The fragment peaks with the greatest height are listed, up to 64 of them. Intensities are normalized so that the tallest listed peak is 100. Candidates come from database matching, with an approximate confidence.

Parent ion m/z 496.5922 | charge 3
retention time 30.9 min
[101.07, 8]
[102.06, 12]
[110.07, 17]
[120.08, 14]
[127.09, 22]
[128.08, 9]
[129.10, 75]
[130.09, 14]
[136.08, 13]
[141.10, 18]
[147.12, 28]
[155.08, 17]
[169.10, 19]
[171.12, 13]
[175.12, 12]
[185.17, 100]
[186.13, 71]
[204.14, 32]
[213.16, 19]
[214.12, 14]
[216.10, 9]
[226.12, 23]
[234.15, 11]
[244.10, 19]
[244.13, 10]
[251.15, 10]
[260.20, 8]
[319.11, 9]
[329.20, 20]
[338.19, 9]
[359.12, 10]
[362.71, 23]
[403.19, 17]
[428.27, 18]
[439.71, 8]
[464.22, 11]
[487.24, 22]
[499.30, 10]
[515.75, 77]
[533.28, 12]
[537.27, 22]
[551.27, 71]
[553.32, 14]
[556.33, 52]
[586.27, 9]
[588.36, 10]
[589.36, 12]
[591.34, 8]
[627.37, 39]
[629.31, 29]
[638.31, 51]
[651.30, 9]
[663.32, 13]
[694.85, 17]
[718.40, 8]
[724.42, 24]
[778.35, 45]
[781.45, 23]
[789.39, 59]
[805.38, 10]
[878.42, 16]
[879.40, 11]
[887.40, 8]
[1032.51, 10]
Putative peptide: VINEDKPVEMEGK (0.99)
PTMs: none
Error: +14.1 ppm
Matched intensity: 36%
Observed mass: 1486.755 Da
Order taken from the database: N3-E4, D5-K6, P7-E9, M10-E11
Fragment matches:
[101.07, 8] (?)
[102.06, 12] (immonium E)
[110.07, 17] (?)
[120.08, 14] (?)
[127.09, 22] (?)
[128.08, 9] (?)
[129.10, 75] (y(1)-H2O)
[130.09, 14] (y(1)-NH3)
[136.08, 13] (?)
[141.10, 18] (?)
[147.12, 28] (y(1))
[155.08, 17] (?)
[169.10, 19] (?)
[171.12, 13] (?)
[175.12, 12] (?)
[185.17, 100] (a(2))
[186.13, 71] (y(2)-H2O)
[204.14, 32] (y(2))
[213.16, 19] (b(2))
[214.12, 14] (?)
[216.10, 9] (?)
[226.12, 23] (?)
[234.15, 11] (?)
[244.10, 19] (?)
[244.13, 10] (?)
[251.15, 10] (?)
[260.20, 8] (?)
[319.11, 9] (?)
[329.20, 20] (?)
[338.19, 9] (?)
[359.12, 10] (int NED)
[362.71, 23] (?)
[403.19, 17] (?)
[428.27, 18] (?)
[439.71, 8] (?)
[464.22, 11] (y(4))
[487.24, 22] (?)
[499.30, 10] (?)
[515.75, 77] (?)
[533.28, 12] (?)
[537.27, 22] (?)
[551.27, 71] (?)
[553.32, 14] (?)
[556.33, 52] (?)
[586.27, 9] (?)
[588.36, 10] (?)
[589.36, 12] (?)
[591.34, 8] (?)
[627.37, 39] (?)
[629.31, 29] (?)
[638.31, 51] (y(11)++)
[651.30, 9] (?)
[663.32, 13] (?)
[694.85, 17] (y(12)++)
[718.40, 8] (?)
[724.42, 24] (?)
[778.35, 45] (?)
[781.45, 23] (?)
[789.39, 59] (y(7))
[805.38, 10] (?)
[878.42, 16] (?)
[879.40, 11] (?)
[887.40, 8] (?)
[1032.51, 10] (y(9))

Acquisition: The sample: material: bacterial cells; medium: meat simulation medium; time: exponential growth phase. The sample was digested using trypsin. Setup: Q Exactive HF-X, HCD.